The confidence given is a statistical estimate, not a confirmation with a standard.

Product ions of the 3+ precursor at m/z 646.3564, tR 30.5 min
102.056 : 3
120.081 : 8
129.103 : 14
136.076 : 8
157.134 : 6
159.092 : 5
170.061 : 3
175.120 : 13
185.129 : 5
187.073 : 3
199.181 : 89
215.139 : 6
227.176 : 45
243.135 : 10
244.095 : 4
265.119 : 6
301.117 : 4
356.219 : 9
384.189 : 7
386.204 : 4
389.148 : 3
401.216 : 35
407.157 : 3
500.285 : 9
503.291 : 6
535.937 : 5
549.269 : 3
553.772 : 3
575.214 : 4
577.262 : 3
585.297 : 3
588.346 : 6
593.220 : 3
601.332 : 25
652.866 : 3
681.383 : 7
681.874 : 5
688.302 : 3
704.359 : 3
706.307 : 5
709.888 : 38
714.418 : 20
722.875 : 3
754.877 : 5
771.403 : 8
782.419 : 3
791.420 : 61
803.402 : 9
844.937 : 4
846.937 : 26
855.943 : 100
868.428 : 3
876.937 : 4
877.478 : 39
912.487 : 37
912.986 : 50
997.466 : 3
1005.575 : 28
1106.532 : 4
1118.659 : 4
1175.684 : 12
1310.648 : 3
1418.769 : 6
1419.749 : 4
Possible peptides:
* ILEYGGEGIKYLTVPER | confident
Modifications: none; Chemical formula: C89H141N21O27; Matched intensity: 84%; Bonds covered: 15 of 16; Observed mass: 1936.047 Da; Order taken from the database: P15-E16
Annotation: 175.120 y1, 401.216 y3, 500.285 y4, 601.332 y5, 714.418 y6, 877.478 y7, 1005.575 y8, 503.291 y8++, 1118.659 y9, 1175.684 y10, 588.346 y10++, 652.866 y11++, 681.383 y12++, 1418.769 y13, 709.888 y13++, 791.420 y14++, 855.943 y15++, 912.487 y16++, 227.176 b2, 356.219 b3, 384.189 y3-NH3, 782.419 y14-H2O++, 846.937 y15-H2O++, 1419.749 b13-H2O, 199.181 a2, 187.073 internal GE, 215.139 internal LT, 243.135 internal LE, 244.095 internal GGE, 301.117 internal GGEG, 407.157 internal EYGG, 102.056 imm. E, 136.076 imm. Y, 912.986 y16++ isotope

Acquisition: The sample analysed here came from Desulfofundulus sp. TPOSR. The sample: strain: TPOSR (DSM 110707); genome: GCF_011393055.1; material: cells; treatment: lactate (20 mM) as electron donor; time: mid-exponential phase. The protein sample was treated with trypsin for digestion. The peptide ions were fragmented by HCD; the mass spectrometer was Orbitrap Exploris 480.